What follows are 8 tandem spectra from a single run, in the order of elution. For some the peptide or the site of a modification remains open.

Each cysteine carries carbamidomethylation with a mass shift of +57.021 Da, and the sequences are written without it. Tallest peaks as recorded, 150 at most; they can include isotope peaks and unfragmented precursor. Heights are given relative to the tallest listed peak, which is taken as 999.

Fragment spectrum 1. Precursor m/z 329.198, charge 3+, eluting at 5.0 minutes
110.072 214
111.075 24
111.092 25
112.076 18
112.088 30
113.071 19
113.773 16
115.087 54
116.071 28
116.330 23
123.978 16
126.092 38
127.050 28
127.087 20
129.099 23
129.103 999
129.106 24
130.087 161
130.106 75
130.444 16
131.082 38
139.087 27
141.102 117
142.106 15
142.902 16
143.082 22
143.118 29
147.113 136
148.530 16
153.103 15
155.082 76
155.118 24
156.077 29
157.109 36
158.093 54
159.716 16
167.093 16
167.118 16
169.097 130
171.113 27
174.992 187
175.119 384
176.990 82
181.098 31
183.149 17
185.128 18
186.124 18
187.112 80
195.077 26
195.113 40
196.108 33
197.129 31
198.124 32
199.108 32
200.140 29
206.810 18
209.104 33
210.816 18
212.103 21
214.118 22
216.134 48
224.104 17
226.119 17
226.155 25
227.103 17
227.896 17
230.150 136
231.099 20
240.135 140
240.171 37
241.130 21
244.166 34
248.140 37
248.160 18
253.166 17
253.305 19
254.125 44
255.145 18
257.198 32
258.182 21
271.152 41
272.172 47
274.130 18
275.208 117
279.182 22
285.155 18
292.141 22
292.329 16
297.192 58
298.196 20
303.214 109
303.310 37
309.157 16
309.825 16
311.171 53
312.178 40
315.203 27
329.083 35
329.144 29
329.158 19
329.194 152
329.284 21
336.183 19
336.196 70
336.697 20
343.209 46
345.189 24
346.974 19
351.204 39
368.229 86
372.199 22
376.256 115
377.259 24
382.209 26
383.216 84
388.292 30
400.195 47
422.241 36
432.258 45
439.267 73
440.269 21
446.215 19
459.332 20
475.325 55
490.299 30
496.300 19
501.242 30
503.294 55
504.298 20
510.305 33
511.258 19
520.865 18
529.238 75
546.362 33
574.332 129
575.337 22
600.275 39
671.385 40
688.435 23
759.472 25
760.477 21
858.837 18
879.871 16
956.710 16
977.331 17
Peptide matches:
1. SKVPAAEKR: probable
Calculated monoisotopic mass: 984.5716 Da | Backbone bonds with an ion: 7 of 8 | Organism: Mus musculus | Measured neutral mass: 984.572 Da
Marked peaks:
- 112.088: imm(R-NH3)
- 157.109: y1-H2O+
- 158.093: y1-NH3+
- 175.119: y1+
- 198.124: b2-H2O+
- 199.108: b2-NH3+
- 216.134: b2+
- 297.192: b3-H2O+
- 298.196: b3-H2O+ 13C
- 303.214: y2+
- 315.203: b3+
- 336.196: y6++
- 336.697: y6++ 13C
- 432.258: y3+
- 503.294: y4+
- 504.298: y4+ 13C
- 574.332: y5+
- 575.337: y5+ 13C
- 671.385: y6+
Likely also present: KPAAAAVTKK (3+, m/z 328.88): y1+ 147.113, b2+ 226.155, y2+ 275.208, b4+ 368.229, y3+ 376.256, b5+ 439.267, y4+ 475.325, b6+ 510.305, y5+ 546.362, y7+ 688.435, y8+ 759.472

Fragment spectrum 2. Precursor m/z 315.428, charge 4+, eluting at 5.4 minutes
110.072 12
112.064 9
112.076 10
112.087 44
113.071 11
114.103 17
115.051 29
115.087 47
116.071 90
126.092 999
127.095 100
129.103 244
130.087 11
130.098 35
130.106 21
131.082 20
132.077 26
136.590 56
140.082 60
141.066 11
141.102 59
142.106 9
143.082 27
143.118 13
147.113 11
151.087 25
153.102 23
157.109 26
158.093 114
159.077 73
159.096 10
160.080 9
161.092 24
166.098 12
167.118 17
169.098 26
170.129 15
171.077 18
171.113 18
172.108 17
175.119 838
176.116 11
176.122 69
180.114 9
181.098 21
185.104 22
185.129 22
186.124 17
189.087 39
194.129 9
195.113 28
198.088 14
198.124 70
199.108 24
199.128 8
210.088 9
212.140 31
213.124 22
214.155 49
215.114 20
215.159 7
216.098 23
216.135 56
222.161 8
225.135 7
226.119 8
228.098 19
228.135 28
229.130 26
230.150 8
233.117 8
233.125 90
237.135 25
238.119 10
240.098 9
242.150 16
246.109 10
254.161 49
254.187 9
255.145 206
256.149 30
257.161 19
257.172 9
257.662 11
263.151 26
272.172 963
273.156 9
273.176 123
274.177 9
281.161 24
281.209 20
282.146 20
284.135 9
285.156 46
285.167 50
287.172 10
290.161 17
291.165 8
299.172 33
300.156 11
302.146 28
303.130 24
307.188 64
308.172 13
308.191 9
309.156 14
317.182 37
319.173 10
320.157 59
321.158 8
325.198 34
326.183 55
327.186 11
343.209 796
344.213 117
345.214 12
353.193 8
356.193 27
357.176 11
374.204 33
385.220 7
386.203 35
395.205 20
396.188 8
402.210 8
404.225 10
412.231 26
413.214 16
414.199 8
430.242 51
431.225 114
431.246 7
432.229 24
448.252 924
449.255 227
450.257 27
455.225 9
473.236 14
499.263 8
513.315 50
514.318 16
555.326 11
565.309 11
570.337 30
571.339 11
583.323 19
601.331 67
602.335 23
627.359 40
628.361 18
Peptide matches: unassigned
Measured neutral mass: 1257.683 Da

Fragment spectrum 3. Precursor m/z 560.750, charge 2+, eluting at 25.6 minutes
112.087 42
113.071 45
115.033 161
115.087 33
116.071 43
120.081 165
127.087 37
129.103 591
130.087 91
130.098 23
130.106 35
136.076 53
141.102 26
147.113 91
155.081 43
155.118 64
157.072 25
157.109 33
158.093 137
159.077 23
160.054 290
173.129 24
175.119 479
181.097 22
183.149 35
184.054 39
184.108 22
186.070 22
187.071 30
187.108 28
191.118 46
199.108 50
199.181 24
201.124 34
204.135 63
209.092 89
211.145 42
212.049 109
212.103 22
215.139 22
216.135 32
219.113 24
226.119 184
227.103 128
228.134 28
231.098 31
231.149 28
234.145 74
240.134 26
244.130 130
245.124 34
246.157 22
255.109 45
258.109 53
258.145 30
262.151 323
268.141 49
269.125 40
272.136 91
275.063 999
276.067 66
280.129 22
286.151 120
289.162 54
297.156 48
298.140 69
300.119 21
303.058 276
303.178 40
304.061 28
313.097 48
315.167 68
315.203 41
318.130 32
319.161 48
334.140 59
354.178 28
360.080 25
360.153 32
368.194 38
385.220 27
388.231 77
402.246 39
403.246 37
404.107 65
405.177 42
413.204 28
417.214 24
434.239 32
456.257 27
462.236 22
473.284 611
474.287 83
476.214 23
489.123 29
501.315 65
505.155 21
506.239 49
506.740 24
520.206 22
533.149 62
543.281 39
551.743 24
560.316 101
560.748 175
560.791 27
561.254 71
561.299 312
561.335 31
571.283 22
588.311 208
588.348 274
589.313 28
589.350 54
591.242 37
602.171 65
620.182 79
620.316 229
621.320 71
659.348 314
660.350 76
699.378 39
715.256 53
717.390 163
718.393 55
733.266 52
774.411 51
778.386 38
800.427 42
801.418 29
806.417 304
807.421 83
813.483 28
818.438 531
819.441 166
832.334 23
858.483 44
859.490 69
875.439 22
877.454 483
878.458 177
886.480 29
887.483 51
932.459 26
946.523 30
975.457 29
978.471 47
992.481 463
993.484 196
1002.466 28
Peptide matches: unknown
Measured neutral mass: 1119.485 Da
Some peaks fit a peptide that may have been co-isolated: KDAFADAVQR (2+, m/z 560.79): y1+ 175.119, b2+ 244.130, y2+ 303.178, b3+ 315.167, y3+ 402.246, b4+ 462.236, y4+ 473.284, y5+ 588.311, y6+ 659.348, y7+ 806.417, y8+ 877.454, y9+ 992.481

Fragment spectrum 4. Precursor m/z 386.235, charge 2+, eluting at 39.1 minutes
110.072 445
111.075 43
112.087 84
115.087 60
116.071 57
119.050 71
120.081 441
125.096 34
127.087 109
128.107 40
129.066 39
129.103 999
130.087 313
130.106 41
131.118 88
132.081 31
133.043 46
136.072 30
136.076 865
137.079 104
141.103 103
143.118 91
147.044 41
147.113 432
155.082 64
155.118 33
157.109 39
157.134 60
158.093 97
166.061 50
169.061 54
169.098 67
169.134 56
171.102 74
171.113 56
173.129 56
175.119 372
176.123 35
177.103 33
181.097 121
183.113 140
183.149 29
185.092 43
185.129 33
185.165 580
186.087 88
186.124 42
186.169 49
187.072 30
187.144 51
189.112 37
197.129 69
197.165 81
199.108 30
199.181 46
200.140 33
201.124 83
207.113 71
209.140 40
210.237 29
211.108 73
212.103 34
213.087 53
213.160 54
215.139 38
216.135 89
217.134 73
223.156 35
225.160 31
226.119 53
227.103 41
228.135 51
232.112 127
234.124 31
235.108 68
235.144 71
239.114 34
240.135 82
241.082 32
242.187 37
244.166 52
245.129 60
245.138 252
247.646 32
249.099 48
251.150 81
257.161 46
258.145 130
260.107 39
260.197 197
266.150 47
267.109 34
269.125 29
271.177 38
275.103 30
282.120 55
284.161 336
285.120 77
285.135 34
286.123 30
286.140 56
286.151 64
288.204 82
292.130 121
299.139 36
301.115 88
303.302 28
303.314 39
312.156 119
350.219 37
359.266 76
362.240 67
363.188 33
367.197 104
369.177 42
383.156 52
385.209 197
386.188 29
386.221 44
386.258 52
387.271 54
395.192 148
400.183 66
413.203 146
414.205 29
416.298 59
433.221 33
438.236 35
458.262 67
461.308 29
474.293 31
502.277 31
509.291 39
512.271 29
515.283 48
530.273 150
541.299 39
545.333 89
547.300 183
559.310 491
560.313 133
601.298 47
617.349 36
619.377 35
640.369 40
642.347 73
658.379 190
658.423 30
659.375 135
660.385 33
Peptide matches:
1. SPLDVLK: unlikely
2. SPLDVIK: unlikely
I/L variants: identical fragment masses.
Measured neutral mass: 770.455 Da
Marked peaks (top candidate):
- 129.103: y1-H2O+
- 130.087: y1-NH3+
- 130.106: y1-H2O+ 13C
- 147.113: y1+
- 185.092: b2+
- 242.187: y2-H2O+
- 260.197: y2+
- 359.266: y3+
- 385.209: a4+
- 395.192: b4-H2O+
- 413.203: b4+
- 414.205: b4+ 13C
- 474.293: y4+
- 512.271: b5+

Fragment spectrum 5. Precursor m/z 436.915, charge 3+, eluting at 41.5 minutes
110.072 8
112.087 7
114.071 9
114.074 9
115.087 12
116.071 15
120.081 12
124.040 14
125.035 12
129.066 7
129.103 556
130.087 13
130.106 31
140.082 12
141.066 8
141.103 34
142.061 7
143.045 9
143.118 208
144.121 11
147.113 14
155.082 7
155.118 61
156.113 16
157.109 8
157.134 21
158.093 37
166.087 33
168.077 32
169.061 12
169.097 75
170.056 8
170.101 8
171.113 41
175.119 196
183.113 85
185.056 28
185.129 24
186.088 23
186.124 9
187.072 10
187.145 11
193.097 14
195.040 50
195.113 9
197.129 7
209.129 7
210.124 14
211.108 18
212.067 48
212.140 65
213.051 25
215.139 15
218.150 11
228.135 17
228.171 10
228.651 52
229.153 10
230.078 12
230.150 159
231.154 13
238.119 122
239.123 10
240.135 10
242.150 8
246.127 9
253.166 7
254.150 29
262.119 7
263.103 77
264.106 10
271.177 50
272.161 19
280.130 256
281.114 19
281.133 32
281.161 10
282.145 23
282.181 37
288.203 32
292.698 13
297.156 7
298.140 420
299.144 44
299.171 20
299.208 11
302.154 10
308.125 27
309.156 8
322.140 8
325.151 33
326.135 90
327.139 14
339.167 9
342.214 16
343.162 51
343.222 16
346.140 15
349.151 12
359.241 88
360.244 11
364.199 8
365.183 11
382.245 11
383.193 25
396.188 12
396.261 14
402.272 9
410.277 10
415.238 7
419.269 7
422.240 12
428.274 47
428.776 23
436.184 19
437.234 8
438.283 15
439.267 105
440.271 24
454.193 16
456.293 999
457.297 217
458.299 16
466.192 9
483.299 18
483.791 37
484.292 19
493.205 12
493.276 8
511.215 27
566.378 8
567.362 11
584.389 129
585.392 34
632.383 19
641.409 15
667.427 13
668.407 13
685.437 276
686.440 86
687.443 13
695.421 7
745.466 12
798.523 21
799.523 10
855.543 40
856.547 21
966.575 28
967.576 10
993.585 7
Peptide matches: no reliable match
Measured neutral mass: 1307.723 Da

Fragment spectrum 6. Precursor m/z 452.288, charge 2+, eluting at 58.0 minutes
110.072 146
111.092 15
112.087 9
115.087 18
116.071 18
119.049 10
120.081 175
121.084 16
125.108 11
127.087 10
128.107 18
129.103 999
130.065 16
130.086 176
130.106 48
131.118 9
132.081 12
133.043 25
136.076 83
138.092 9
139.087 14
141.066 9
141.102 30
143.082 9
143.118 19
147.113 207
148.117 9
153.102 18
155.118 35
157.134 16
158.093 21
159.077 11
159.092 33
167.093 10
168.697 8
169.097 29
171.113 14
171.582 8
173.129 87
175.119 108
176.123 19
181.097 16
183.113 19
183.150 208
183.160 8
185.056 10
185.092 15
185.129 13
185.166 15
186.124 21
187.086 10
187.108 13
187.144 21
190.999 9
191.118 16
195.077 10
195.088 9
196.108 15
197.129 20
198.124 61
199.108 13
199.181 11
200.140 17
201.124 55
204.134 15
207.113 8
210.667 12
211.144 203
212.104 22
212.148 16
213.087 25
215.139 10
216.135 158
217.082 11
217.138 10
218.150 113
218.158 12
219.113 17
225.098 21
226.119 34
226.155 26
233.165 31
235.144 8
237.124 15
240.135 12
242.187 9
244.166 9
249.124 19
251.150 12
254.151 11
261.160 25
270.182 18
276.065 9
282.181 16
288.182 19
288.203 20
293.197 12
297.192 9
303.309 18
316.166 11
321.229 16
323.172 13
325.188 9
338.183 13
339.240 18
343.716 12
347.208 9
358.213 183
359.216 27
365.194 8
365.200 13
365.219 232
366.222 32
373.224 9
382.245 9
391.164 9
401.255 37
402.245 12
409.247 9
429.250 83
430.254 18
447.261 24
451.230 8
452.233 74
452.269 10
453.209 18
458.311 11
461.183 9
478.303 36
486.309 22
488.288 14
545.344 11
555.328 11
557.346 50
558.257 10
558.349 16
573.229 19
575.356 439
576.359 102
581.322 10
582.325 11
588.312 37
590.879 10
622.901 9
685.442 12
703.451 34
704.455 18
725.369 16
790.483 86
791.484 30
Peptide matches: no reliable match
Measured neutral mass: 902.561 Da

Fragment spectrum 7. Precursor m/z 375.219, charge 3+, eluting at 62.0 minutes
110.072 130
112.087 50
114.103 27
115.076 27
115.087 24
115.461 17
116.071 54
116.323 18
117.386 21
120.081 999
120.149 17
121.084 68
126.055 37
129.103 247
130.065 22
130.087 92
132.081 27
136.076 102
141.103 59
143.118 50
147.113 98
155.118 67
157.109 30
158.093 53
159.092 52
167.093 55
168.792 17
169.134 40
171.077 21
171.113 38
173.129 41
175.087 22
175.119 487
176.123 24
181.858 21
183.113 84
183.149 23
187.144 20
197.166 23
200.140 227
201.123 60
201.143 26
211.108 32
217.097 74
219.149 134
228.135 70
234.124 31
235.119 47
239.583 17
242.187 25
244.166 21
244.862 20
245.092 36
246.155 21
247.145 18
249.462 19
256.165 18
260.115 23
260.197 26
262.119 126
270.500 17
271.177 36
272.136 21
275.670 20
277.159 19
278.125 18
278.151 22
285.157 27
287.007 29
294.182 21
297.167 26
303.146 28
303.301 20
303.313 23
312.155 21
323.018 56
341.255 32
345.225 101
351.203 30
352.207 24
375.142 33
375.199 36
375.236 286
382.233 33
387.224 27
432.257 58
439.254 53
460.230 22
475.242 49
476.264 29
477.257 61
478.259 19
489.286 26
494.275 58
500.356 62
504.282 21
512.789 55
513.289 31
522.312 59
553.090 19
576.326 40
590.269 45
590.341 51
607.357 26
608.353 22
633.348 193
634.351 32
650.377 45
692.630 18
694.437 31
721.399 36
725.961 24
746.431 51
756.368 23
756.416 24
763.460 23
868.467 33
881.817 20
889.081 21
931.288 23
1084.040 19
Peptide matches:
1. VFNLGVYRR: probable
Calculated monoisotopic mass: 1122.6298 Da | Backbone bonds with an ion: 5 of 8 | Measured neutral mass: 1122.635 Da
Marked peaks:
- 112.087: imm(R-NH3)
- 120.081: imm(F)
- 121.084: imm(F) 13C
- 136.076: imm(Y)
- 157.109: y1-H2O+
- 158.093: y1-NH3+
- 175.119: y1+
- 176.123: y1+ 13C
- 219.149: a2+
- 247.145: b2+
- 285.157: internal NLG
- 382.233: y6++
- 439.254: y7++
- 476.264: internal GVYR
- 477.257: y3-NH3+
- 478.259: y3-NH3+ 13C
- 512.789: y8++
- 513.289: y8++ 13C
- 576.326: y4-NH3+
- 633.348: y5-NH3+
- 634.351: y5-NH3+ 13C
- 650.377: y5+
- 746.431: y6-NH3+
- 763.460: y6+

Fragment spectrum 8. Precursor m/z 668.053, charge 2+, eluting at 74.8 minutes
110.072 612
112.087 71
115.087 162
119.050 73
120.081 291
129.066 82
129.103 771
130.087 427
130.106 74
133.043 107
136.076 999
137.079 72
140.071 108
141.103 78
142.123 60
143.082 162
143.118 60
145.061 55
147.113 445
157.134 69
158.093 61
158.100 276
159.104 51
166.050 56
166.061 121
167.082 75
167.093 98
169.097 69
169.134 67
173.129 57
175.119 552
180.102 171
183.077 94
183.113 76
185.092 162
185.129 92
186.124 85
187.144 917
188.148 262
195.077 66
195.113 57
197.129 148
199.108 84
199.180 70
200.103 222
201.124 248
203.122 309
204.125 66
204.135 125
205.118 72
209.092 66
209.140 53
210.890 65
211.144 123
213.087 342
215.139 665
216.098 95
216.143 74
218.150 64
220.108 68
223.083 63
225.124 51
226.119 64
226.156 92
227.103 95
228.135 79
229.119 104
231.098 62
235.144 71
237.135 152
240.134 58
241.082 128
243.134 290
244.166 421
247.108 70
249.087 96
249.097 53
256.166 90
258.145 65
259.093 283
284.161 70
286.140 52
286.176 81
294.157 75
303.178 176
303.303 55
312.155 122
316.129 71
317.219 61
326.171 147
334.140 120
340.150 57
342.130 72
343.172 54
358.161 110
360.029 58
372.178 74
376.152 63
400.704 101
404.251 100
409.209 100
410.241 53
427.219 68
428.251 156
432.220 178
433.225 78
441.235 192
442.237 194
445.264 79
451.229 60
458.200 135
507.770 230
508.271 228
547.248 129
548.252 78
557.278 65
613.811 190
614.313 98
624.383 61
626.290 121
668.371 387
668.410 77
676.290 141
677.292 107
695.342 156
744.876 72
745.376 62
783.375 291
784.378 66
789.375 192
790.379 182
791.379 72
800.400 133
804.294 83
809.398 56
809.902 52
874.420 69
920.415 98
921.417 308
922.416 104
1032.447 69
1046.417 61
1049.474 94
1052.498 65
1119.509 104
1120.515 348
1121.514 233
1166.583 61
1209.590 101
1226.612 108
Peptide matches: unknown
Measured neutral mass: 1334.091 Da

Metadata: The sample was obtained from Mus musculus. AT2 cells isolated, proteins extracted by MPLEx, reduced, alkylated, trypsin digested, C18 desalted; nanoLC (70 cm C18) on Q Exactive HF-X, data-dependent HCD, label-free. Recorded for this sample: strain: C57BL/6J; material: isolated lung alveolar type 2 cells; genotype: wild type (WT/CreERT). Proteolysis: trypsin. Precursor fragmentation: HCD.